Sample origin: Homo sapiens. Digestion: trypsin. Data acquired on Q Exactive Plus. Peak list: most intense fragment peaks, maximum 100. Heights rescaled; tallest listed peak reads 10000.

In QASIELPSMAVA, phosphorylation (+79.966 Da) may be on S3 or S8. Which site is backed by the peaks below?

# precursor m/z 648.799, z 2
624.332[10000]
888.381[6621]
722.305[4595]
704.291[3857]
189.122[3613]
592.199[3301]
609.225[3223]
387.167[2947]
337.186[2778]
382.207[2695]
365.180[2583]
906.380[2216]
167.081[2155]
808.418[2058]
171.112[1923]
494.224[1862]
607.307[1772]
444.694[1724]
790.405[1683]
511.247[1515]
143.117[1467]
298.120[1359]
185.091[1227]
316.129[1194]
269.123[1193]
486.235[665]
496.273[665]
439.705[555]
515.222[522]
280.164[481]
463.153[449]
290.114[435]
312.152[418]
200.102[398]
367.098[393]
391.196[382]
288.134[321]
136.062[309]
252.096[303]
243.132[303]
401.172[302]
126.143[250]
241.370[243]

Ion evidence (b3 at 367.098, b5 at 609.225 and b6 at 722.305) fits S3, not S8. Assigned site S3: QAS(ph)IELPSMAVA.

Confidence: 99%
Matched peaks:
  167.081 PS-H2O internal
  171.112 y2-H2O
  185.091 PS internal
  189.122 y2
  200.102 b2
  243.132 IE internal
  269.123 b3-H3PO4
  290.114 SMA internal
  298.120 PSM-H2O internal
  316.129 PSM internal
  367.098 b3
  382.207 b4-H3PO4
  387.167 PSMA internal
  391.196 y4
  463.153 b4-NH3
  486.235 PSMAV internal
  511.247 b5-H3PO4
  592.199 b5-NH3
  609.225 b5
  624.332 b6-H3PO4
  704.291 b6-H2O
  722.305 b6
  808.418 b8-H3PO4
  888.381 b8-H2O
  906.380 b8